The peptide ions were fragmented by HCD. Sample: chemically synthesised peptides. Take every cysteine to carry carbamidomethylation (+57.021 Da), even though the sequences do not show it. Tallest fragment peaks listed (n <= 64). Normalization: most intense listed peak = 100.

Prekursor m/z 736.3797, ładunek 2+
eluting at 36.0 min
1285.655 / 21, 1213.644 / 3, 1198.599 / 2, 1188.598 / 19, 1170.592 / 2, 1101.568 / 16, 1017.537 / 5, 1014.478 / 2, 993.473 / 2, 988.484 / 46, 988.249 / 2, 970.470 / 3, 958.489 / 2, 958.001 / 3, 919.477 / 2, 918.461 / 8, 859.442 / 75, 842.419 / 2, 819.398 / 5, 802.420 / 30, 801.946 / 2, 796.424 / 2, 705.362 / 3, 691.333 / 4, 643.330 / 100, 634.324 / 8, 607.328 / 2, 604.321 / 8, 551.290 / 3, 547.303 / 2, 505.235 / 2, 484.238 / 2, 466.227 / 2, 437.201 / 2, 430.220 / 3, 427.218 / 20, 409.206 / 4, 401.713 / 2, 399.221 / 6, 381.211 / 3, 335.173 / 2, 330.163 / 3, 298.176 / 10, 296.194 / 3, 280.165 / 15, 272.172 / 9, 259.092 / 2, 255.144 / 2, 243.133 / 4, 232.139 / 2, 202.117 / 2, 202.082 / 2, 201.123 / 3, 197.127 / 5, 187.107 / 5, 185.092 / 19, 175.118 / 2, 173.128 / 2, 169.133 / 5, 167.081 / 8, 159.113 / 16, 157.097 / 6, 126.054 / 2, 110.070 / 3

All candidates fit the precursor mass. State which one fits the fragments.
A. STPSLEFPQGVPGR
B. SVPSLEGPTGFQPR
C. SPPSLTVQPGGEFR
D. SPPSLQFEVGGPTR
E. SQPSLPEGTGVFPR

Selected: B, SVPSLEGPTGFQPR.

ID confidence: secure
Annotated peaks:
157.097,PS-CO internal
159.113,a2
167.081,PS-H2O internal
169.133,VP-CO internal
173.128,SL-CO internal
175.118,y1
185.092,PS internal
187.107,b2
197.127,VP internal
201.123,SL internal
243.133,LE internal
255.144,y2-NH3
272.172,y2
280.165,PSL-H2O internal
298.176,PSL internal
330.163,SLE internal
401.713,y7^2+
427.218,PSLE internal
430.220,y8^2+
484.238,PSLEG internal
547.303,y4
551.290,y10^2+
604.321,y5
634.324,y12-H2O^2+
643.330,y12^2+
705.362,y6
802.420,y7
842.419,y8-NH3
859.442,y8
970.470,y9-H2O
988.484,y9
1101.568,y10
1170.592,y11-H2O
1188.598,y11
1285.655,y12